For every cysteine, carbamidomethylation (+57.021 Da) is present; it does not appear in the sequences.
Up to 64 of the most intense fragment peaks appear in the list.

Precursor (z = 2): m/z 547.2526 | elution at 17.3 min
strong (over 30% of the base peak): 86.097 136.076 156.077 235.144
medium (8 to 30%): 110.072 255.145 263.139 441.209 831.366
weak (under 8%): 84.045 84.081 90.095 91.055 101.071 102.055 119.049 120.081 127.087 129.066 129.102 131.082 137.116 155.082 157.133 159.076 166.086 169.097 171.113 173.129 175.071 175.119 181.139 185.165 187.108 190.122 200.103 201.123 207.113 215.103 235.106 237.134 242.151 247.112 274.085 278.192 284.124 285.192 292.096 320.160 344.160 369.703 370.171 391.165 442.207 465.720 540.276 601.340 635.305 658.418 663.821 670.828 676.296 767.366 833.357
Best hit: YVGSM[Oxidation]VADVH, probability 0.99
Modifications: oxidation on M5; Molecular formula: C47H72N12O16S; Share of listed intensity explained: 70%; Measured neutral mass: 1092.491 Da; Stretches of unproven order: none
What each peak is: 110.07 imm H, 136.08 imm Y, 156.08 y1, 171.11 internal VA, 187.11 internal DV-CO, 215.10 internal DV, 235.14 a2, 237.13 y2-H2O, 247.11 internal M[Oxidation]V, 255.15 y2, 263.14 b2, 274.09 internal GSM[Oxidation]-H2O, 292.10 internal GSM[Oxidation], 320.16 b3, 344.16 y6^2, 370.17 y3, 391.17 internal VGSM[Oxidation], 441.21 y4, 465.72 y9^2, 540.28 y5, 767.37 y8-CH4SO, 831.37 y8

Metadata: Biological source: Homo sapiens. Experimental condition: method: SILAC-SPROX, Q Exactive; silac mixed cell lines: MCF-7 and MDA-MB-231. The spectra were recorded with HCD fragmentation.